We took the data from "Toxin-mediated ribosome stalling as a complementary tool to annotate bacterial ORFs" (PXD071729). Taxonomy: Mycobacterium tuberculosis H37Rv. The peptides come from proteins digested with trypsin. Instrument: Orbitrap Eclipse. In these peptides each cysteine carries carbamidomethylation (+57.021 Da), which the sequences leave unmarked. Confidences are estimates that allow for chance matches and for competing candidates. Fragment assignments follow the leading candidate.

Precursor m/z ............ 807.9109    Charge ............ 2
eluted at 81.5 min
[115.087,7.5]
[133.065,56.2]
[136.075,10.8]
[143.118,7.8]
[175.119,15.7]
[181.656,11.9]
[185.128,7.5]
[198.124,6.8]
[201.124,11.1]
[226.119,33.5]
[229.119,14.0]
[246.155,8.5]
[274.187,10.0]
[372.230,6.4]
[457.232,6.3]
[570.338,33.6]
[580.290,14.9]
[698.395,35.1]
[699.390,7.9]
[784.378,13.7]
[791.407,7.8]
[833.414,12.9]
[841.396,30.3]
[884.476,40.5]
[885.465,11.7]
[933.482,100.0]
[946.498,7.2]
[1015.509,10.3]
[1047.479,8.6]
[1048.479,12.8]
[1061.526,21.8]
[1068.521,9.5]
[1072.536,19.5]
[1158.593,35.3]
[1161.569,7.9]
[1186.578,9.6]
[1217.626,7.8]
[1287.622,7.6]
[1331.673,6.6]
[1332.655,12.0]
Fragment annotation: {"175.119": "y(1)", "246.155": "y(2)", "933.482": "y(9)", "1061.526": "y(10)", "1158.593": "y(11)", "229.119": "b(2)", "457.232": "b(4)", "201.124": "a(2)"}
Assignment: IDLDPQPGTGFVEAR
Match probability: 90%
Alternative assignments: none
Chemical formula: C71H111N19O24
Mass error: +1.4 ppm
Bonds covered: 6 of 14
Protein: DNA ligase D polymerase domain-containing protein (Rv3730c, O69697)
Species: Mycobacterium tuberculosis
Measured neutral mass: 1613.807 Da
Order not shown by the fragments: I1-D2, L3-D4, P7-E13